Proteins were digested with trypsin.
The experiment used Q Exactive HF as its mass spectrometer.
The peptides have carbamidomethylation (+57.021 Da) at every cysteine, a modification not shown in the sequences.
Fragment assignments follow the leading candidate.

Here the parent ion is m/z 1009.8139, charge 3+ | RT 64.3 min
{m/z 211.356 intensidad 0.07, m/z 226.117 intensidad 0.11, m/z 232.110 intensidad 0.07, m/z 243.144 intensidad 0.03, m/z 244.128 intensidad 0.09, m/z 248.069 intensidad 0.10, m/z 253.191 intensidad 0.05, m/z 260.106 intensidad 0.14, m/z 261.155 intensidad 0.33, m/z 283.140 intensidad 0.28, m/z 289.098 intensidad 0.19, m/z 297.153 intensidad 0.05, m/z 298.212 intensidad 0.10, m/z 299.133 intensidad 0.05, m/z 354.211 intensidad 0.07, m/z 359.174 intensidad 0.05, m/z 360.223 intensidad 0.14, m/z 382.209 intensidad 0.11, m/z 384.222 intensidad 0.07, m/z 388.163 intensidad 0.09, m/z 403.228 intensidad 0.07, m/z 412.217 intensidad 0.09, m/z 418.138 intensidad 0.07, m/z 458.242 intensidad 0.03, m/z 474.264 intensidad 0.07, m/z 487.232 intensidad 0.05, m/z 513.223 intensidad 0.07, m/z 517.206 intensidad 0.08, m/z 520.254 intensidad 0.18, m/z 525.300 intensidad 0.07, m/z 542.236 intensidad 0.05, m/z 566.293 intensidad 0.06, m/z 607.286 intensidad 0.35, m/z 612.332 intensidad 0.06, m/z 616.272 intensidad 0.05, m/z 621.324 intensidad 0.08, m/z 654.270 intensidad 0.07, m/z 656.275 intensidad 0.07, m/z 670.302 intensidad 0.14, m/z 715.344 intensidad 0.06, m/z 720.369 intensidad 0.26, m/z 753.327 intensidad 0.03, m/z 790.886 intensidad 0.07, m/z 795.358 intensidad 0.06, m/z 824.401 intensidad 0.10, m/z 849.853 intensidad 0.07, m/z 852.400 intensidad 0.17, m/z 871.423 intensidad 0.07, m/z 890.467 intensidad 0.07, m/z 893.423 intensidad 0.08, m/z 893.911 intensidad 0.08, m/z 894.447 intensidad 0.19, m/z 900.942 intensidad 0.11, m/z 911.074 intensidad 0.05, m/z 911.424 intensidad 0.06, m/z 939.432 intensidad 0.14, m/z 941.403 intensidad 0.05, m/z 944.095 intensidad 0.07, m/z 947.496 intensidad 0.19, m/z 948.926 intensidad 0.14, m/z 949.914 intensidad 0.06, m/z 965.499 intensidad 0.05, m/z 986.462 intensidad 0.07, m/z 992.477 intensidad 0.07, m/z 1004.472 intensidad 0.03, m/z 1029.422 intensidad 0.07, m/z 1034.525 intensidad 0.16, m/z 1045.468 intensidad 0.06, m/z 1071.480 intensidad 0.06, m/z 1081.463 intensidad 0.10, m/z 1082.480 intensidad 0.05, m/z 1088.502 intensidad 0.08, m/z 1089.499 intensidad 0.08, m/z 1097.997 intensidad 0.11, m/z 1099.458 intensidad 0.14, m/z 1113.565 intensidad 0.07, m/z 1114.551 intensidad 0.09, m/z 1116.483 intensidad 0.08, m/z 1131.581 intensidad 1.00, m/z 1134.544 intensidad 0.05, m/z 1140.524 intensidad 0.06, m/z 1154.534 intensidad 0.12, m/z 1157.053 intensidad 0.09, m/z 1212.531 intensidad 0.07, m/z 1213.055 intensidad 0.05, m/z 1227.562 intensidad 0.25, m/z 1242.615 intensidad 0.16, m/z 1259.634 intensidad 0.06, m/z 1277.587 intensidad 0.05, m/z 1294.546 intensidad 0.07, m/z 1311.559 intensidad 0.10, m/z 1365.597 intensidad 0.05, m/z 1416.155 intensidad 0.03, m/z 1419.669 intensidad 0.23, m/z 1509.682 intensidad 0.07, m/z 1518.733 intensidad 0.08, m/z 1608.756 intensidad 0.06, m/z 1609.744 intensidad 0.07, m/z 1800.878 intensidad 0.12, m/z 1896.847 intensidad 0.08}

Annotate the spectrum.
QP internal at 226.117, VC-CO internal at 232.110, y2-H2O at 243.144, y2-NH3 at 244.128, SC internal at 248.069, VC internal at 260.106, y2 at 261.155, PGQ internal at 283.140, CQ internal at 289.098, b3 at 298.212, PSGG internal at 299.133, VVC internal at 359.174, y3 at 360.223, PGQV internal at 382.209, VCQ internal at 388.163, PSGGI internal at 412.217, CQE internal at 418.138, b4 at 458.242, VVCQ internal at 487.232, HSCK internal at 513.223, VCQE internal at 517.206, y4 at 520.254, PSGGIL internal at 525.300, PGQVC internal at 542.236, y11²⁺ at 566.293, y5 at 607.286, y12-H2O²⁺ at 621.324, b6 at 715.344, y6 at 720.369, a7 at 824.401, b7 at 852.400, y8 at 890.467, y17²⁺ at 900.942, b8 at 939.432, y9 at 947.496, b16²⁺ at 948.926, y10 at 1034.525, b9-H2O at 1081.463, b20²⁺ at 1097.997, b9 at 1099.458, y11-H2O at 1113.565, y11-NH3 at 1114.551, y11 at 1131.581, b21²⁺ at 1154.534, y21²⁺ at 1157.053, y22-NH3²⁺ at 1213.055, b10 at 1227.562, y12-NH3 at 1242.615, y12 at 1259.634, y24²⁺ at 1365.597, y13 at 1419.669, b13 at 1509.682, y14 at 1518.733, b14 at 1608.756, y17 at 1800.878, b16 at 1896.847

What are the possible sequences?
VVVCQEHSCKPGQVCQPSGGILSCVNK [99%]

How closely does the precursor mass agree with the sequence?
The theoretical value, m/z 1009.8138, yields a relative error of +0.1 ppm.